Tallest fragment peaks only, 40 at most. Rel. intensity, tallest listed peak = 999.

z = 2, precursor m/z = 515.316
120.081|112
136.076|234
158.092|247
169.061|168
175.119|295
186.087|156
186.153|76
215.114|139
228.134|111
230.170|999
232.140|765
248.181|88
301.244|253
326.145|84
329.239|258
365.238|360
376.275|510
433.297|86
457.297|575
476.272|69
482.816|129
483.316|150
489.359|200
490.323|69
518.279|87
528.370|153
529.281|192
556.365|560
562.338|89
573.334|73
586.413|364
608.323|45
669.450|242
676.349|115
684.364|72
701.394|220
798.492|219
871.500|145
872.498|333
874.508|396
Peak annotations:
175.119,y1
232.140,y2
573.334,y5
701.394,y6
329.239,b1
457.297,b2
556.365,b3
669.450,b4
798.492,b5
158.092,y1-NH3
215.114,y2-NH3
684.364,y6-NH3
301.244,a1
528.370,a3
228.134,int(QV)
230.170,intact tag
First choice: (tmt)-VQVIEGR
Assignment confidence: high, 99%
PTMs: a TMT 6/10/11-plex tag on the N-terminus
Molecular formula: C42[13C]4H81N12[15N]O13
Backbone bonds with an ion: 6 of 6
Protein match: Dysferlin (DYSF, O75923)
Protein positions: 224-230
Precursor neutral mass: 1028.617 Da

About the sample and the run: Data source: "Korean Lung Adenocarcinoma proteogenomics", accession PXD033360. Material from Homo sapiens was analysed. Conditions of this sample: material: lung tissue; clinical group: never-smoker lung adenocarcinoma without EGFR or ALK alteration; extract: tryptic peptides, high-pH reversed-phase fraction, global proteome; fraction: 15. Digestion of the proteins employed trypsin. Fragmentation was carried out by HCD, with Q Exactive as the instrument.